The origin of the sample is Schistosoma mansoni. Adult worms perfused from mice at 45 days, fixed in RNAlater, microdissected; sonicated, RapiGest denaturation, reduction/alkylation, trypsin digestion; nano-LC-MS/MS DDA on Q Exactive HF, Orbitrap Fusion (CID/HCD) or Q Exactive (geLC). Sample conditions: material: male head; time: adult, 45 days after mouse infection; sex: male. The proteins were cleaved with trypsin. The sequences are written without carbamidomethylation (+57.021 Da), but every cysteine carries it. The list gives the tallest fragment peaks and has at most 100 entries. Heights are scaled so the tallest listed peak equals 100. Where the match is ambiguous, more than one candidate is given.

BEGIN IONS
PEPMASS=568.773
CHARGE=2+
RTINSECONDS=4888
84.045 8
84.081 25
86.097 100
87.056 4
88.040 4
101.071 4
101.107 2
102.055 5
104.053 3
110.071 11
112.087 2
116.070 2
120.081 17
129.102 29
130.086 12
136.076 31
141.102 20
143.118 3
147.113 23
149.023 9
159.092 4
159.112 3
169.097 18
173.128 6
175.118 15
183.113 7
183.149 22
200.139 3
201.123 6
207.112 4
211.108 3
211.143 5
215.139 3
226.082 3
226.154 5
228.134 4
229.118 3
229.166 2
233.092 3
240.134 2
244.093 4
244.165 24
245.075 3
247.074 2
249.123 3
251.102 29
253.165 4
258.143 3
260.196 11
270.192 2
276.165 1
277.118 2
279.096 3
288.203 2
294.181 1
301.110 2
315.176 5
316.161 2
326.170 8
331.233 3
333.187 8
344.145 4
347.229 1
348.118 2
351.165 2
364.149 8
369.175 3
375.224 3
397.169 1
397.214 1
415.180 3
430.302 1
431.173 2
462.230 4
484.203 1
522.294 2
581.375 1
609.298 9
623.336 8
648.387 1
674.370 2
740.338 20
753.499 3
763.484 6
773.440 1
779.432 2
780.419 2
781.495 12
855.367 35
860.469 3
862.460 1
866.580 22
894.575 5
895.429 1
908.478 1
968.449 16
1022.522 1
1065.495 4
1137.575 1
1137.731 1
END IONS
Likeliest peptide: APIDMFEGTR, 0.99
Backbone bonds with an ion: 9 of 9
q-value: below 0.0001
Precursor neutral mass: 1135.531 Da
Order not shown by the fragments: none
Peak identities: 86.097 -> imm L/I, 855.367 -> y7, 141.102 -> a2, 740.338 -> y6, 169.097 -> b2, 120.081 -> imm F, 968.449 -> y8, 175.118 -> y1, 609.298 -> y5, 333.187 -> y3, 326.170 -> internal PID, 84.045 -> imm E-H2O, 102.055 -> imm E, 315.176 -> y3-H2O, 88.040 -> imm D, 462.230 -> y4, 1065.495 -> y9, 104.053 -> imm M, 112.087 -> imm R-NH3, 316.161 -> y3-NH3, 276.165 -> y2
Further peaks fit a co-eluting peptide: INEGVTFDIK (2+, m/z 568.30): 147.113 -> y1, 228.134 -> b2, 260.196 -> y2, 375.224 -> y3, 522.294 -> y4, 623.336 -> y5, 779.432 -> y7